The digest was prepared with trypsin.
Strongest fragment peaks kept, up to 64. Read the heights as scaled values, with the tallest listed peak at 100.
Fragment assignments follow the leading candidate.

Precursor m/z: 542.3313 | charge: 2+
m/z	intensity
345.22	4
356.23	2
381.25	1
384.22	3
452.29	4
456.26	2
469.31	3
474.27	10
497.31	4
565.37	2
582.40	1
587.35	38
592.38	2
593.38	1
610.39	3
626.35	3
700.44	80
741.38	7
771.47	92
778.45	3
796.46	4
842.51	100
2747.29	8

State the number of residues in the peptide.
It contains 11 residues.

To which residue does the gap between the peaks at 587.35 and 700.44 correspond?
The gap equals 113.09 and corresponds to leucine or isoleucine (L/I), which has a residue mass of 113.08.

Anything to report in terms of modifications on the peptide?
No modifications to list.

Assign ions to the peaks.
y3 +GLR	345.22
y4 +E	474.27
y5 +L	587.35
y6 +I	700.44
y7 +A	771.47
y8 +A	842.51
b5	384.22
b6 +I	497.31
b7 +L	610.39
b9 +EG	796.46
y4-H2O	456.26
b7-H2O	592.38
b9-H2O	778.45
a5	356.23
a6	469.31
a7	582.40

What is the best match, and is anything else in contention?
AGIAAILEGLR
P(correct): 0.99